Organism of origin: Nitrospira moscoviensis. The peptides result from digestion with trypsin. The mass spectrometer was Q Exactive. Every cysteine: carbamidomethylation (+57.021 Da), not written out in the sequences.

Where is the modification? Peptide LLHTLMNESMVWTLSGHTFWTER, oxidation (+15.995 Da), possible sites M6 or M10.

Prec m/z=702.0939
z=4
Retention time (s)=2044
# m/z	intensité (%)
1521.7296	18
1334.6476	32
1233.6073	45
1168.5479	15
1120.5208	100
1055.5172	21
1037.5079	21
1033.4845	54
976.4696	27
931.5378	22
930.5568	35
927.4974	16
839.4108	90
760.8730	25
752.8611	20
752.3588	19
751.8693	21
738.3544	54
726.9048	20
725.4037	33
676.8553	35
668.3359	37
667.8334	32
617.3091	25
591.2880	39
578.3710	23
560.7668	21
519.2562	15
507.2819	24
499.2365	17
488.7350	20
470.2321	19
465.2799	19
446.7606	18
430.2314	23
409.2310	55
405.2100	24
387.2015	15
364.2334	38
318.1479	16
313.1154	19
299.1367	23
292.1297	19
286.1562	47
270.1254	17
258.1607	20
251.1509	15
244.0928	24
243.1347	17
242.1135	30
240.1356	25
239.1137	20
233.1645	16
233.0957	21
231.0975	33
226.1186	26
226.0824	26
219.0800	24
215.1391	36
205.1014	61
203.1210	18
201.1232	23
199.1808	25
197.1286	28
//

Answer: M6 (LLHTLM[Oxidation]NESMVWTLSGHTFWTER). The assignment to M6 agrees with b6 at 725.4037 and b9 at 1055.5172, while the assignment to M10 does not.

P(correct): 0.99
Interpreted peaks:
m/z 197.1286: int(TL-H2O)
m/z 199.1808: a2
m/z 201.1232: int(LS)
m/z 215.1391: int(TL)
m/z 219.0800: int(SM)
m/z 226.0824: int(NE-H2O)
m/z 231.0975: int(TE)
m/z 239.1137: int(HT)
m/z 244.0928: int(NE)
m/z 251.1509: int(LH)
m/z 286.1562: y2-H2O
m/z 318.1479: int(SMV)
m/z 364.2334: b3
m/z 387.2015: y3-H2O
m/z 405.2100: y3
m/z 465.2799: b4
m/z 488.7350: y7(2+)
m/z 499.2365: int(HTLM[Oxidation])
m/z 519.2562: b9-H2O(2+)
m/z 560.7668: y9(2+)
m/z 578.3710: b5
m/z 591.2880: y4
m/z 617.3091: y10(2+)
m/z 667.8334: y11(2+)
m/z 668.3359: y11(2+) M+1
m/z 725.4037: b6
m/z 738.3544: y5
m/z 751.8693: y12-H2O(2+)
m/z 752.3588: y12-NH3(2+)
m/z 752.8611: y12-NH3(2+) M+1
m/z 760.8730: y12(2+)
m/z 839.4108: y6
m/z 976.4696: y7
m/z 1033.4845: y8
m/z 1037.5079: b9-H2O
m/z 1055.5172: b9
m/z 1120.5208: y9
m/z 1168.5479: b10-H2O
m/z 1233.6073: y10
m/z 1334.6476: y11